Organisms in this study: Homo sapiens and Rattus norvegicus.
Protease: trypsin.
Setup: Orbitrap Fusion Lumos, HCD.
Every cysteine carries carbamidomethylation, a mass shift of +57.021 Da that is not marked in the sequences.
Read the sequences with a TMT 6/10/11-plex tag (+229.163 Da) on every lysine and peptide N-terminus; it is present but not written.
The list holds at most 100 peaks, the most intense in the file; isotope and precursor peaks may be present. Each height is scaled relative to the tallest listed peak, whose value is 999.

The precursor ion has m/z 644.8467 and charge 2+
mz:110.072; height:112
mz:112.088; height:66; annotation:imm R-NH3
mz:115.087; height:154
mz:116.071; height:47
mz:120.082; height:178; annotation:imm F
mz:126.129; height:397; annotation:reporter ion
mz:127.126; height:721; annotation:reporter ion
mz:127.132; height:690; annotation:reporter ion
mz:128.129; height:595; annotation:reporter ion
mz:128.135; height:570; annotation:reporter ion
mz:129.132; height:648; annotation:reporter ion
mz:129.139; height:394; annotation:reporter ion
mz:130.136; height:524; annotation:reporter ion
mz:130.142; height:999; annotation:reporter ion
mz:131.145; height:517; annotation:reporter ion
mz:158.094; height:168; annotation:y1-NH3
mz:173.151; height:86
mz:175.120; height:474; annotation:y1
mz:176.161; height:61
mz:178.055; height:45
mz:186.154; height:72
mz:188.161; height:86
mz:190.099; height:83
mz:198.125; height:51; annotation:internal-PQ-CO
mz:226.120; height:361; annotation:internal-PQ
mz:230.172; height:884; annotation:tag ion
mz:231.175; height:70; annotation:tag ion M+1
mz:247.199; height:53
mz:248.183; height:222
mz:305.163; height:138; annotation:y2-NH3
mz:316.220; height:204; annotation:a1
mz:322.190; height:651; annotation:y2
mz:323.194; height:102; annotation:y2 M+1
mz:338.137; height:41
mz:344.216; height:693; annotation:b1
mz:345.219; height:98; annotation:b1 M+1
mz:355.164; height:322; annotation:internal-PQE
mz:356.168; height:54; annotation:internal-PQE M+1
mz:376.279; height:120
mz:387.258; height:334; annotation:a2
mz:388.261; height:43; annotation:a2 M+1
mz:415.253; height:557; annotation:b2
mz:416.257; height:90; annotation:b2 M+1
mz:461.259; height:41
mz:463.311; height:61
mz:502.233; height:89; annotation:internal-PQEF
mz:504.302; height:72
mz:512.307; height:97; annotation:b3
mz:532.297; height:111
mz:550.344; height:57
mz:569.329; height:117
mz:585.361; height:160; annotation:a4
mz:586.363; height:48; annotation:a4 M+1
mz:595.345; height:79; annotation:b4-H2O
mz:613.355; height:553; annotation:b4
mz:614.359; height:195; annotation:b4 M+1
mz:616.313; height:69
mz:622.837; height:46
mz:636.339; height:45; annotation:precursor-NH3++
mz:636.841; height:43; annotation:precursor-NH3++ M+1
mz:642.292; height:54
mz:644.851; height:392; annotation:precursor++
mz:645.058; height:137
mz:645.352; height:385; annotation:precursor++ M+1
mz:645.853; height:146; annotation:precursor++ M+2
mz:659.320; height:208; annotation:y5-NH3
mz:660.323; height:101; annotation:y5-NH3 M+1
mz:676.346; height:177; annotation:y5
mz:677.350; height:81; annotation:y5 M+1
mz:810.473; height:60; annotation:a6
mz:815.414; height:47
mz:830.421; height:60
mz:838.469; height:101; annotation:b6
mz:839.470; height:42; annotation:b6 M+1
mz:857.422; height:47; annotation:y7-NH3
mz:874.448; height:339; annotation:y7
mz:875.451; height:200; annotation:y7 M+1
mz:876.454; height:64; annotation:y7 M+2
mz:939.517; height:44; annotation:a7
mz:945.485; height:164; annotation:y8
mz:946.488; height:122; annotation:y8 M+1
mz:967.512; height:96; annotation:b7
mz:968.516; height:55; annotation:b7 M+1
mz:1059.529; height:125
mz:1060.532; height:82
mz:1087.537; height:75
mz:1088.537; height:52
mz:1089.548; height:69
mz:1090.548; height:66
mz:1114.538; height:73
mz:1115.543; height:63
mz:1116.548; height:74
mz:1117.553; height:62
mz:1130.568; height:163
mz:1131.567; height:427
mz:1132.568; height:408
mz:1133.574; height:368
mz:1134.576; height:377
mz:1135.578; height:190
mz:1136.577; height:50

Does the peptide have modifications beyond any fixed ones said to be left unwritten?
No, there is none to report.

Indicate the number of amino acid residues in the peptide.
Residue count: 9.

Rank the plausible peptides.
NAPTPQEFR
Estimated probability: 99%
Could also be: none

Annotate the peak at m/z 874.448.
Ion: y7. m/z: 874.448. Corresponds to the last 7 residues (PTPQEFR), charge 1+.

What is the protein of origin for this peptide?
Neural cell adhesion molecule 1 (NCAM1, P13591, Homo sapiens), residues 122 to 130.

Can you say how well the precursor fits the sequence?
The deviation from the calculated m/z of 644.8460 is +1.1 ppm.

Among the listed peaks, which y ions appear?
y1, y2, y5, y7 and y8.